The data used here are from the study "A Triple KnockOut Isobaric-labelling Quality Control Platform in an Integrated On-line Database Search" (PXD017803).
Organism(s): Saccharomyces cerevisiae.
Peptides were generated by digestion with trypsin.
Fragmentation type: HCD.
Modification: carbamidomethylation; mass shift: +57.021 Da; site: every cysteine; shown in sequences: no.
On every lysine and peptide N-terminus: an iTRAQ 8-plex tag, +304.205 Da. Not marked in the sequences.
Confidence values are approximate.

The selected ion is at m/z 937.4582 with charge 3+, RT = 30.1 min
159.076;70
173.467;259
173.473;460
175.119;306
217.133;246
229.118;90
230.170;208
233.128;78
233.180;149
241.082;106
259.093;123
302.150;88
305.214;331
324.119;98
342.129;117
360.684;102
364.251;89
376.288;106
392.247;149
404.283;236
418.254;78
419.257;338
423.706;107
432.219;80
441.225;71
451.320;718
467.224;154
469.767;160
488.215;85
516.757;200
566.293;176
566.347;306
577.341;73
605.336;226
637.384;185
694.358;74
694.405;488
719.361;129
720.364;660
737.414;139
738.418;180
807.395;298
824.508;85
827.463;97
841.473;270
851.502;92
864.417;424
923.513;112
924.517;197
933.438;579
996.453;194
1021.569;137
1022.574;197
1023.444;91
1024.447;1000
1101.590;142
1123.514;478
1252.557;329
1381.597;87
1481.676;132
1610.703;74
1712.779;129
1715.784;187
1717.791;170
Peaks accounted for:
| m/z | ion |
|---|---|
| 159.08 | internal TG |
| 229.12 | internal VE |
| 241.08 | internal EE-H2O |
| 259.09 | internal EE |
| 302.15 | internal PFG |
| 305.21 | intact tag |
| 419.26 | b1 |
| 451.32 | y1 |
| 469.77 | y6 2+ |
| 488.22 | internal PFGAD |
| 566.35 | y2 |
| 577.34 | a2 |
| 605.34 | b2 |
| 637.38 | y3 |
| 694.41 | y4 |
| 720.36 | b3 |
| 807.40 | b4 |
| 841.47 | y5 |
| 864.42 | b5 |
| 996.45 | a6 |
| 1024.45 | b6 |
| 1101.59 | y7 |
| 1123.51 | b7 |
| 1252.56 | b8 |
| 1381.60 | b9 |
| 1610.70 | b12 |
Match: NWDSGCVEETGAVYPFGADK
Reliability: almost certain, 99%
Runners-up: nothing close
Molecular formula: C110[13C]14H184N30[15N]2O40S
Monoisotopic mass: 2809.3479 Da
Mass error: +1.7 ppm
Bond coverage: 17 of 19
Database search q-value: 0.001
Protein: Protein HRI1 (HRI1, Q05905)
Protein's organism: Saccharomyces cerevisiae
Order taken from the database: T10-A12